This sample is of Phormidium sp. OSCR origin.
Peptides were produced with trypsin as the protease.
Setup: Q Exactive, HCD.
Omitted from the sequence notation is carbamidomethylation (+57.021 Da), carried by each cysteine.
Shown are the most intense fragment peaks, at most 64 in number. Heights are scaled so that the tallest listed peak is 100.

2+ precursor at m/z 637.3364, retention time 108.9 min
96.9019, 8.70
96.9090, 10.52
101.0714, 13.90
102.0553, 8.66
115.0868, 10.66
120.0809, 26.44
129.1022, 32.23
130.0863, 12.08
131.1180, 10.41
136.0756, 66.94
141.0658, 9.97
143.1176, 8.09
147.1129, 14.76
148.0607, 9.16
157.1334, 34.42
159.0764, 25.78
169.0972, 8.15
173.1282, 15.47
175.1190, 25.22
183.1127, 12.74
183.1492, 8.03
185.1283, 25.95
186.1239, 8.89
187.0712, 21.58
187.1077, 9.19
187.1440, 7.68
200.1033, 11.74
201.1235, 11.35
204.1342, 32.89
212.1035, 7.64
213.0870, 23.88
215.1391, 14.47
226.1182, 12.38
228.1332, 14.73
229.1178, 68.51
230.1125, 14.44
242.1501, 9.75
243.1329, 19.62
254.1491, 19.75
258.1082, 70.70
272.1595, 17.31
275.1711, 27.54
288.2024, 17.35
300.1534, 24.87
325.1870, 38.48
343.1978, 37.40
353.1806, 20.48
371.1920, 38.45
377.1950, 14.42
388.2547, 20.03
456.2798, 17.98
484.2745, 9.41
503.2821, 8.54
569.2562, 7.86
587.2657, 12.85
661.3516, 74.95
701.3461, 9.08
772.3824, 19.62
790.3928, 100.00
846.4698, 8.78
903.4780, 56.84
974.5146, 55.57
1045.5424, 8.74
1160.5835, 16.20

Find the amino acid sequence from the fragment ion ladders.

The neutral mass is 1272.658 Da for the 2+ precursor at m/z 637.3364.

The y series is read from the C-terminus and starts from water plus a proton (19.018):
y1 147.1129: +128.0951 = K
y2 204.1342: +57.0213 = G
y3 275.1711: +71.0369 = A
y4 388.2547: +113.0836 = L/I
y5 503.2821: +115.0274 = D
y7 661.3516: +158.0695 = a gap that may be A + S, or G + T (this step gives no order)
y8 790.3928: +129.0412 = E
y9 903.4780: +113.0852 = L/I
y10 974.5146: +71.0366 = A
y11 1045.5424: +71.0278 = A
y12 1160.5835: +115.0411 = perhaps D
How far from the last y ion to MH+? 113.08 = L/I

b ions read from the N-terminal end; the starting point is a proton (1.007):
b2 229.1178: +228.1105 = a gap that may be D + L/I, or E + V, or M + P (this step gives no order)
b3 300.1534: +71.0356 = A
b4 371.1920: +71.0386 = A
b5 484.2745: +113.0825 = L/I

Combined: L[115.0411]AALE[158.0695]DLAGK. These steps give only the mass of each gap. Any L could be I.

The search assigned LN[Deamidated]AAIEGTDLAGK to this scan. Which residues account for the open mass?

Gap 115.0411 -> N[Deamidated] (115.027)
Gap 158.0695 -> GT (158.069)
Total: 1272.656 Da calculated, 1272.658 Da from the precursor.

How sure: near certain
Fragment ions: 102.0553 = imm E, 129.1022 = y1-18, 130.0863 = y1-17, 141.0658 = internal-GT-18, 147.1129 = y1, 157.1334 = internal-AI-28, 159.0764 = internal-GT, 185.1283 = internal-AI, 186.1239 = y2-18, 187.0712 = internal-N[Deamidated]A, 187.1077 = y2-17, 201.1235 = a2, 204.1342 = y2, 215.1391 = internal-IE-28, 229.1178 = b2, 242.1501 = internal-LAG, 243.1329 = internal-IE, 258.1082 = internal-N[Deamidated]AA, 272.1595 = a3, 275.1711 = y3, 300.1534 = b3, 343.1978 = a4, 353.1806 = b4-18, 371.1920 = b4, 388.2547 = y4, 456.2798 = a5, 484.2745 = b5, 503.2821 = y5, 661.3516 = y7, 772.3824 = y8-18, 790.3928 = y8, 903.4780 = y9, 974.5146 = y10, 1045.5424 = y11, 1160.5835 = y12